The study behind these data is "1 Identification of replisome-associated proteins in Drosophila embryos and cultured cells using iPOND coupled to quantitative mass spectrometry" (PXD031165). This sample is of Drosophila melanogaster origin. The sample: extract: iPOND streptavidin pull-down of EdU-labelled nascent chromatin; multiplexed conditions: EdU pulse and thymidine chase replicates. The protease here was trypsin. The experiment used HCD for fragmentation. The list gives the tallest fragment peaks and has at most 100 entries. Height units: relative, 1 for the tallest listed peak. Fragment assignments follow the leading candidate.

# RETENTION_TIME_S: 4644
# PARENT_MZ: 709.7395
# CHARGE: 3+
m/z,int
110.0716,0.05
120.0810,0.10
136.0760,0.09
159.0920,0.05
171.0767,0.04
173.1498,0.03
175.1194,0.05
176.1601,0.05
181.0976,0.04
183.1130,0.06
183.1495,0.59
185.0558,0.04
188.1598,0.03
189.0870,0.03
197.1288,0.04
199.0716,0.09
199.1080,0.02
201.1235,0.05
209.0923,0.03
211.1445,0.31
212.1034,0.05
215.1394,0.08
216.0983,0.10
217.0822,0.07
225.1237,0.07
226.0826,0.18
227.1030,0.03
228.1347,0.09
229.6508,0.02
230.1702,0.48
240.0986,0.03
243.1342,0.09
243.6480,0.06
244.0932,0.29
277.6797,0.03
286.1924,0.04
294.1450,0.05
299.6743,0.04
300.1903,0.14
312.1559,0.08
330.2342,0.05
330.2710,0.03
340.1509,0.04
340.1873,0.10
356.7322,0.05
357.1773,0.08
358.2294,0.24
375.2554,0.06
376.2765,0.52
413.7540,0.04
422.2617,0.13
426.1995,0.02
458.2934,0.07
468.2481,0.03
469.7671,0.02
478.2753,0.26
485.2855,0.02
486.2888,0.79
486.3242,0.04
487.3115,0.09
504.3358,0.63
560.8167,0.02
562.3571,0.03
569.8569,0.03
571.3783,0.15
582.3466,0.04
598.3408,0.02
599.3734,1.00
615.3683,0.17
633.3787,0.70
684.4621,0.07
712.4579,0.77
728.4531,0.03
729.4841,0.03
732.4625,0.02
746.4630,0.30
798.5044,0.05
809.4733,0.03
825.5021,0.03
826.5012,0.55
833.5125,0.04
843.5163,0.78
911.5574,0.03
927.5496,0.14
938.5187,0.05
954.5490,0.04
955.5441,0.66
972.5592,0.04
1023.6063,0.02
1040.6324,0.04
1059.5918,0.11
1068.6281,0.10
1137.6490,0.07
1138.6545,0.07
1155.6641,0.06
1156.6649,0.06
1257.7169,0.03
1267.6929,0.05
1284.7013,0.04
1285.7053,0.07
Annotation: 376.2765 y1, 504.3358 y2, 633.3787 y3, 746.4630 y4, 843.5163 y5, 422.2617 y5(2+), 972.5592 y6, 1059.5918 y7, 358.2294 b1, 486.2888 b2, 599.3734 b3, 712.4579 b4, 826.5012 b5, 955.5441 b6, 1068.6281 b7, 1155.6641 b8, 1284.7013 b9, 486.3242 y2-H2O, 487.3115 y2-NH3, 615.3683 y3-H2O, 728.4531 y4-H2O, 825.5021 y5-H2O, 954.5490 y6-H2O, 582.3466 b3-NH3, 809.4733 b5-NH3, 938.5187 b6-NH3, 1137.6490 b8-H2O, 330.2342 a1, 458.2934 a2, 571.3783 a3, 684.4621 a4, 798.5044 a5, 927.5496 a6, 1040.6324 a7, 183.1130 internal-LS-H2O, 183.1495 internal-PL-CO, 189.0870 internal-SE-CO, 199.0716 internal-SE-H2O, 199.1080 internal-EP-CO, 201.1235 internal-LS, 209.0923 internal-EP-H2O, 211.1445 internal-PL, 215.1394 internal-EL-CO, 216.0983 internal-NE-CO, 217.0822 internal-SE, 225.1237 internal-EL-H2O, 226.0826 internal-NE-H2O, 227.1030 internal-EP, 228.1347 internal-LN, 243.1342 internal-EL, 244.0932 internal-NE, 340.1873 internal-EPL, 357.1773 internal-LNE, 468.2481 internal-PLEQ, 230.1702 tag ion, 1138.6545 b8-H2O+i, 1156.6649 b8+i
Proposed peptide: (+229.16)-QQLLNELSEPLEQK(+229.16) - 0.99
Modified residues: a TMT 6/10/11-plex tag on the N-terminus and a TMT 6/10/11-plex tag on K14
Chemical formula: C88[13C]8H161N21[15N]2O30
Theoretical neutral mass: 2126.1989 Da
Intensity explained: 85%
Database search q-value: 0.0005
Species: Drosophila melanogaster
Measured neutral mass: 2126.197 Da